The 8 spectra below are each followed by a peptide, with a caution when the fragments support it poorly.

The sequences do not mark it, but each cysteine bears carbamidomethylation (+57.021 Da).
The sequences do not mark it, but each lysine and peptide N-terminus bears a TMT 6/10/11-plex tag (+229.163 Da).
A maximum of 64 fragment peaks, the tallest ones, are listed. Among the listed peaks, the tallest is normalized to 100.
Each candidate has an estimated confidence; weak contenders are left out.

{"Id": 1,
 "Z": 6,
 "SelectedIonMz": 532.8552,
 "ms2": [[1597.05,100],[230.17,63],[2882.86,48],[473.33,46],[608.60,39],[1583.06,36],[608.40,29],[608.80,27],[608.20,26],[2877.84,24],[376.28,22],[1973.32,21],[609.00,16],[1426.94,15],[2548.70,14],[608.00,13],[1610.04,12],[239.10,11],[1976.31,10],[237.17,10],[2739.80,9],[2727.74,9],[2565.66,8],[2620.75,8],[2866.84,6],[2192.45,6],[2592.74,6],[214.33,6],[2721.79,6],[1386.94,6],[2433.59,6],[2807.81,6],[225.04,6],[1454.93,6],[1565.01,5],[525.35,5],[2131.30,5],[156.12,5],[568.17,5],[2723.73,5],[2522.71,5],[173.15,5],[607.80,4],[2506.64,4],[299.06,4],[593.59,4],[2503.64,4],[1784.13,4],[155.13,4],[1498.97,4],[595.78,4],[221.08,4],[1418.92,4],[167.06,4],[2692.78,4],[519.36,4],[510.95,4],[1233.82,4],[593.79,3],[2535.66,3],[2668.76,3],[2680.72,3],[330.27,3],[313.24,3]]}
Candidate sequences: unassigned

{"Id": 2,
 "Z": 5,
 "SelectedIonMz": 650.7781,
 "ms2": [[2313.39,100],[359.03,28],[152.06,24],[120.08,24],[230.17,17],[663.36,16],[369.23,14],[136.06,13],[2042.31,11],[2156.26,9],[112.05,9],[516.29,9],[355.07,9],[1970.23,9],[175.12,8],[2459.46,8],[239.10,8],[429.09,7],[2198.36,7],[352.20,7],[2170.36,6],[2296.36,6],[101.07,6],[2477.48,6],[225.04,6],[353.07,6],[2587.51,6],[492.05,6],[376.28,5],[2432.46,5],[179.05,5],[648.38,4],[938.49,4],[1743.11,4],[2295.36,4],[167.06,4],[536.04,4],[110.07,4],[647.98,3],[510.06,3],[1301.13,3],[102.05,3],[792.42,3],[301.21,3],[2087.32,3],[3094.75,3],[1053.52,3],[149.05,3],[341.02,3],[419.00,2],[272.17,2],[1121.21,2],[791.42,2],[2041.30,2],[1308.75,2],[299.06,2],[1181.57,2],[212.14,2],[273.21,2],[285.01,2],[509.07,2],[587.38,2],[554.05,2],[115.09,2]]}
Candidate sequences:
1. APKAPRPPKQPNVQDFQFFPPR | very high
Monoisotopic mass: 3248.8543 Da | Precursor mass error: -0.1 ppm | Explained intensity: 31%
Fragment ions:
imm(Q)	101.07
imm(F)	120.08
y1	175.12
cleaved tag	230.17
y2	272.17
a1	273.21
b1	301.21
y3-NH3	352.20
y3	369.23
y4	516.29
y5	663.36
y6	791.42
y7	938.49
y8	1053.52
y9	1181.57
b12	1970.23
b15-NH3	2295.36
b15-NH3+i	2296.36
b16	2459.46
b17	2587.51

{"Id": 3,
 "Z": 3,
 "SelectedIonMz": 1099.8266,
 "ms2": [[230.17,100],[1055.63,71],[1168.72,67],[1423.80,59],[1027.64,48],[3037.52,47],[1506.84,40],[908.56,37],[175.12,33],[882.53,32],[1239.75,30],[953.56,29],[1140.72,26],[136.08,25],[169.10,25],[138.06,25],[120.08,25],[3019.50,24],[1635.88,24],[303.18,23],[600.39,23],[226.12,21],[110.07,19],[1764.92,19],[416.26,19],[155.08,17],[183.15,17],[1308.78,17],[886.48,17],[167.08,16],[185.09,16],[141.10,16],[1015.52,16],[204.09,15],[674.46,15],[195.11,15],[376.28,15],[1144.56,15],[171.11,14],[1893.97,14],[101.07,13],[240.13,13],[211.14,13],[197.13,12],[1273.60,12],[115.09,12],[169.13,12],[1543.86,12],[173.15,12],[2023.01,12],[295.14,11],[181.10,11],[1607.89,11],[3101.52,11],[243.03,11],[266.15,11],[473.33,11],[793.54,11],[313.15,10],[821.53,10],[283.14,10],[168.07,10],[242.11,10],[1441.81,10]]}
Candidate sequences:
1. SKFSFLASDTEEEEENS(ph)S(ph)M(ox)VLGAR | low
2. SKFSFLASDT(ph)EEEEENS(ph)SM(ox)VLGAR | very low
3. SKFSFLASDT(ph)EEEEENSS(ph)M(ox)VLGAR | very low
The site of the modification is ambiguous.
Fragment ions for the first candidate:
imm(F)	120.08
y1	175.12
cleaved tag	230.17
y3	303.18
y4	416.26
b2	674.46
a3	793.54
b3	821.53
b4	908.56
a5	1027.64
b5	1055.63
a6	1140.72
b6	1168.72
b7	1239.75
b8-H2O	1308.78
b9-H2O	1423.80
b9	1441.81

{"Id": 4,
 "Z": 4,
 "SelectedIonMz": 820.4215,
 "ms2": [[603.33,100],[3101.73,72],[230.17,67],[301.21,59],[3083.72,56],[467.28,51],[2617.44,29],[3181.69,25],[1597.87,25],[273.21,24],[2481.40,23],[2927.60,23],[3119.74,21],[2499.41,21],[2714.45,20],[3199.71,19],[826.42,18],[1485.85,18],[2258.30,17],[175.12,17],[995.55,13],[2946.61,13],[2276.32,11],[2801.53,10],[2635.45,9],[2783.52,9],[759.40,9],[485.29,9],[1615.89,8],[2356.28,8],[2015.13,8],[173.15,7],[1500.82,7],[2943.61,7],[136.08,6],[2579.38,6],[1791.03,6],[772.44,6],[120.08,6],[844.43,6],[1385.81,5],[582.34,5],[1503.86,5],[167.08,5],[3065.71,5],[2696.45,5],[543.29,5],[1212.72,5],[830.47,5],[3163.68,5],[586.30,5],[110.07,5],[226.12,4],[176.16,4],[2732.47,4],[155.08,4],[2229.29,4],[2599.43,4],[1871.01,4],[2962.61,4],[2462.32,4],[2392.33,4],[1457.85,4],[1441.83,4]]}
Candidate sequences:
1. APS(ph)PGAYKTATPPGYKPGS(ph)PPSFR | low
2. APSPGAYKTAT(ph)PPGYKPGS(ph)PPSFR | very low
The site of the modification is ambiguous.
Fragment ions for the first candidate:
imm(F)	120.08
imm(Y)	136.08
y1	175.12
int. PGA	226.12
cleaved tag	230.17
a1	273.21
b1	301.21
b3-H3PO4	467.28
y5-NH3	586.30
y5	603.33
y8-H3PO4	826.42
b8-H3PO4	1212.72
b11-H3PO4	1485.85
y12-H3PO4	1500.82
y13-H3PO4	1597.87
y16-H3PO4	1871.01
y19-H3PO4	2462.32
y21-H2O	2696.45
y21	2714.45

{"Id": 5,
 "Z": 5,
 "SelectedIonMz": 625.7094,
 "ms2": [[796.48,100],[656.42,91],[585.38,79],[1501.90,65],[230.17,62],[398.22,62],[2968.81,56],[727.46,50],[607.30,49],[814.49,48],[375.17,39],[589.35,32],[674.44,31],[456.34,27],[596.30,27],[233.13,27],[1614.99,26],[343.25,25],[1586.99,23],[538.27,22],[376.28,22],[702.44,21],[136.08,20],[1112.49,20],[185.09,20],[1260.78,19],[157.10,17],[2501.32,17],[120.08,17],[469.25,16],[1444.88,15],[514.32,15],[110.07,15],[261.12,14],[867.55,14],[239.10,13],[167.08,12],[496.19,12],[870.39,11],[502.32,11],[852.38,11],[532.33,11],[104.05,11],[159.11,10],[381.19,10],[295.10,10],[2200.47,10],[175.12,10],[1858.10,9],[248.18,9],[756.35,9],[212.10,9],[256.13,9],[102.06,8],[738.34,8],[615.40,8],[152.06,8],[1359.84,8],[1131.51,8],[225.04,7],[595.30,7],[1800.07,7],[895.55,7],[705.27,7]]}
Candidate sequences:
1. LLEAASVSSKGLPSPYNMS(ph)SAPGS(ph)R | very low
2. LLEAASVSSKGLPSPY(ph)NMSSAPGS(ph)R | very low
3. LLEAASVSSKGLPSPYNMSS(ph)APGS(ph)R | very low
4. LLEAASVSSKGLPS(ph)PYNMSSAPGS(ph)R | very low
The site of the modification is ambiguous.
Fragment ions for the first candidate:
imm(E)	102.06
imm(M)	104.05
imm(Y)	136.08
int. PS-CO	157.10
int. PS-H2O	167.08
y1	175.12
int. PS	185.09
cleaved tag	230.17
int. PY-CO	233.13
int. SAP	256.13
int. PY	261.12
b1	343.25
int. PYN	375.17
y4-H3PO4	398.22
b2	456.34
y5-H3PO4	469.25
y4	496.19
int. SKG	502.32
int. SSK-H2O	514.32
int. SSK	532.33
b3	585.38
int. SSKG	589.35
int. SKGL	615.40
b4	656.42
b5	727.46
b6-H2O	796.48
b6	814.49
b7-H2O	895.55
b10	1444.88
b11	1501.90
a12	1586.99
b12	1614.99

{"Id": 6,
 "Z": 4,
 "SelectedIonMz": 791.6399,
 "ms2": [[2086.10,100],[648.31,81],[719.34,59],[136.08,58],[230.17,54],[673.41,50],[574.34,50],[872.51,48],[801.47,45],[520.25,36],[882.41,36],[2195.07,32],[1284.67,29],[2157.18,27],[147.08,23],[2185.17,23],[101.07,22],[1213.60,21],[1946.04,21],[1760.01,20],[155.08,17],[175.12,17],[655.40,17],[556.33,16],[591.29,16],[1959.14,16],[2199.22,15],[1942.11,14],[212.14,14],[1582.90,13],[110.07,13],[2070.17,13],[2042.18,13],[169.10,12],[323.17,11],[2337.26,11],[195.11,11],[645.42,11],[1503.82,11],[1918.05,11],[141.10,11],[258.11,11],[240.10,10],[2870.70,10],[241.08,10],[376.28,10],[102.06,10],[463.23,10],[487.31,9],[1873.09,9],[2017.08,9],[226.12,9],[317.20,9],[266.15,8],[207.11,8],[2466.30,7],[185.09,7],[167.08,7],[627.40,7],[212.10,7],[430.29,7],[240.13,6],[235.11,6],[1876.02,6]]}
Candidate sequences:
1. SLGSVQAPSYGARPVSS(ph)AASVYAGAGGSGSR | very low
2. SLGSVQAPSYGARPVS(ph)SAASVYAGAGGSGSR | very low
3. SLGSVQAPSYGARPVSSAAS(ph)VYAGAGGSGSR | very low
The site of the modification is ambiguous.
Fragment ions for the first candidate:
imm(Q)	101.07
imm(Y)	136.08
int. AP-CO	141.10
int. PS-H2O	167.08
int. AP	169.10
y1	175.12
int. PS	185.09
int. YA-CO	207.11
cleaved tag	230.17
int. YA	235.11
b1	317.20
b2	430.29
y5	463.23
b3	487.31
y6	520.25
b4-H2O	556.33
b4	574.34
y7	591.29
a5	645.42
y8	648.31
b5-H2O	655.40
b5	673.41
y9	719.34
b6	801.47
b7	872.51
y10	882.41
b13	1503.82

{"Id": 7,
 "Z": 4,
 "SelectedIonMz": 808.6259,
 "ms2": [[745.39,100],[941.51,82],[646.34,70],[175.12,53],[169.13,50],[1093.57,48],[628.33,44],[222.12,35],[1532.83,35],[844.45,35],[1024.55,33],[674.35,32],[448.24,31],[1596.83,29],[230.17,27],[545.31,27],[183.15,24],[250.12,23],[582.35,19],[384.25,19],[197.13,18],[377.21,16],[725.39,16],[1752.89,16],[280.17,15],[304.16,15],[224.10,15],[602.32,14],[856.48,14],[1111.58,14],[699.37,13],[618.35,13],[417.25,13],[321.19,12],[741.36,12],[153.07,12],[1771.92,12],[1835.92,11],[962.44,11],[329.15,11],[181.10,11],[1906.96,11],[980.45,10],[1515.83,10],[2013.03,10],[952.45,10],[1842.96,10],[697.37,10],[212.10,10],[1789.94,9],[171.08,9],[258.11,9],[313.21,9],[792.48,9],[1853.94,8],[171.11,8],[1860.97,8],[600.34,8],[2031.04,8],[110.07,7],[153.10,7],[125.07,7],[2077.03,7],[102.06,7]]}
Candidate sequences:
1. M(ox)APTPIPTRSPSDSS(ph)TAST(ph)PVAEQIER | very low
2. M(ox)APTPIPTRSPSDS(ph)STAST(ph)PVAEQIER | very low
3. M(ox)APTPIPTRSPSDSST(ph)AST(ph)PVAEQIER | very low
4. M(ox)APTPIPTRS(ph)PSDSSTAST(ph)PVAEQIER | very low
The site of the modification is ambiguous.
Fragment ions for the first candidate:
imm(E)	102.06
int. PV-CO	169.13
int. VA	171.11
y1	175.12
int. PV	197.13
cleaved tag	230.17
int. EQ	258.11
y2	304.16
int. AEQ	329.15
b1	377.21
b2-CH4SO	384.25
y3	417.25
b2	448.24
b4-CH4SO	582.35
a4	618.35
b4-H2O	628.33
b4	646.34
y5	674.35
b5-H2O	725.39
y6	745.39
b6-CH4SO	792.48
y7	844.45
b6	856.48
y8	941.51
y9-H3PO4	1024.55
y10-H3PO4	1111.58
b13-CH4SO	1532.83
b13	1596.83
b15-H3PO4	1752.89
b16-H3PO4	1853.94

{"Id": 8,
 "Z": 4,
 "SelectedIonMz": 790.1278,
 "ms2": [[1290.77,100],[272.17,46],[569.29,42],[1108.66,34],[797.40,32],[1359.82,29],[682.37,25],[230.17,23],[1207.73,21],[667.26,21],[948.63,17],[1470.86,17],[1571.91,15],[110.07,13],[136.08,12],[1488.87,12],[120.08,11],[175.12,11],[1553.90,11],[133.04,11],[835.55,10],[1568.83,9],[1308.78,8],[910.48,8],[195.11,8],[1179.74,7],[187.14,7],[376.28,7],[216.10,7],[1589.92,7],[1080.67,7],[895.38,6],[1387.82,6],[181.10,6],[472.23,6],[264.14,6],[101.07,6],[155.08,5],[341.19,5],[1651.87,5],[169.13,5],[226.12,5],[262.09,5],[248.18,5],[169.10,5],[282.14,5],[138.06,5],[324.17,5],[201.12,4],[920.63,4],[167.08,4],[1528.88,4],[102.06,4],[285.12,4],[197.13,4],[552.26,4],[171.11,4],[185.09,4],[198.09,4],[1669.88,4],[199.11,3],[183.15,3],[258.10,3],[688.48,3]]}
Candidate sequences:
1. TKFICVTPT(ph)TCSNTIDLPMS(ph)PR | very low
2. TKFICVT(ph)PTTCSNTIDLPMS(ph)PR | very low
3. TKFICVTPTTCS(ph)NTIDLPMS(ph)PR | very low
4. TKFICVTPTT(ph)CSNTIDLPMS(ph)PR | very low
The site of the modification is ambiguous.
Fragment ions for the first candidate:
imm(F)	120.08
imm(C(cam))	133.04
int. TP-CO	171.11
y1	175.12
int. TP-H2O	181.10
int. NT-H2O	198.09
int. TP	199.11
int. VT	201.12
int. NT	216.10
cleaved tag	230.17
int. TC	262.09
y2	272.17
y3-H3PO4	341.19
y4-H3PO4	472.23
y5-H3PO4	569.29
y5	667.26
y6-H3PO4	682.37
b2	688.48
y7-H3PO4	797.40
b3	835.55
y7	895.38
y8-H3PO4	910.48
a4	920.63
b4	948.63
a5	1080.67
b5	1108.66
a6	1179.74
b6	1207.73
b7-H2O	1290.77
b7	1308.78
b8-H2O	1387.82
b9-H3PO4	1488.87
b9-H2O	1568.83
b10-H3PO4	1589.92
b10-H2O	1669.88

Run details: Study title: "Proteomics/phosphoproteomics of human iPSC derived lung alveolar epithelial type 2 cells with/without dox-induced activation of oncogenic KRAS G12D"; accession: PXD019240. This sample is of Homo sapiens origin. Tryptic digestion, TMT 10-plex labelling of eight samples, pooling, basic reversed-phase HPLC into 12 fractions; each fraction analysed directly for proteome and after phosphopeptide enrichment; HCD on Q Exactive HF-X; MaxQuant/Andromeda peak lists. The peptides result from digestion with trypsin. Run on Q Exactive HF-X. Processing: isotope clusters collapsed and converted to charge 1; other peaks left as measured.